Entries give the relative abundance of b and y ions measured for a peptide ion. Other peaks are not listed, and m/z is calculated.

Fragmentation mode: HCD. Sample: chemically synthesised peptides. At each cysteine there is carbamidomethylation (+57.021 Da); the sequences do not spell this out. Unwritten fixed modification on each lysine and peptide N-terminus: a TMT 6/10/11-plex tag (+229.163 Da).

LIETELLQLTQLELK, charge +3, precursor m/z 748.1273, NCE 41
(343.254 : 16) [b1+]
(376.276 : 41) [y1+]
(456.338 : 12) [b2+]
(489.360 : 39) [y2+]
(585.381 : 14) [b3+]
(618.402 : 38) [y3+]
(686.429 : 15) [b4+]
(731.486 : 26) [y4+]
(815.471 : 100) [b5+]
(859.545 : 7) [y5+]
(928.555 : 71) [b6+]
(960.593 : 10) [y6+]
(1041.639 : 23) [b7+]
(1169.698 : 8) [b8+]

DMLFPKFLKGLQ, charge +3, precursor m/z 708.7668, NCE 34
(147.076 : 12) [y1+]
(260.160 : 2) [y2+]
(345.197 : 51) [b1+]
(476.238 : 33) [b2+]
(589.322 : 54) [b3+]
(595.854 : 26) [b6++]
(646.429 : 3) [y7++]
(669.388 : 24) [b7++]
(674.440 : 23) [y4+]
(694.955 : 100) [y8++]
(725.930 : 20) [b8++]
(736.390 : 58) [b4+]
(768.489 : 30) [y9++]
(787.524 : 11) [y5+]
(825.031 : 12) [y10++]
(890.552 : 21) [y11++]
(934.592 : 12) [y6+]
(1388.903 : 8) [y8+]

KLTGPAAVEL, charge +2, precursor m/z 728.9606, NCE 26
(261.145 : 4) [y2+]
(360.213 : 2) [y3+]
(478.321 : 2) [b5++]
(513.839 : 30) [b6++]
(549.358 : 100) [b7++]
(587.428 : 5) [b1+]
(598.892 : 99) [b8++]
(656.361 : 2) [y7+]
(663.413 : 85) [b9++]
(700.512 : 3) [b2+]
(801.560 : 3) [b3+]
(858.581 : 3) [b4+]
(1026.671 : 2) [b6+]
(1097.708 : 5) [b7+]
(1196.777 : 3) [b8+]

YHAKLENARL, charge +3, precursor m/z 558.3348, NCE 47
(132.102 : 8) [y1+]
(265.650 : 37) [b2++]
(288.203 : 11) [y2+]
(301.168 : 16) [b3++]
(301.666 : 4) [y5++]
(359.240 : 13) [y3+]
(393.234 : 100) [b1+]
(473.283 : 32) [y4+]
(479.797 : 55) [b4++]
(530.292 : 66) [b2+]
(536.339 : 15) [b5++]
(536.837 : 12) [y7++]
(572.356 : 10) [y8++]
(600.861 : 16) [b6++]
(601.330 : 30) [b3+]
(602.326 : 38) [y5+]
(640.885 : 15) [y9++]
(657.882 : 15) [b7++]
(693.401 : 9) [b8++]
(715.410 : 17) [y6+]
(1072.668 : 4) [y7+]
(1143.705 : 7) [y8+]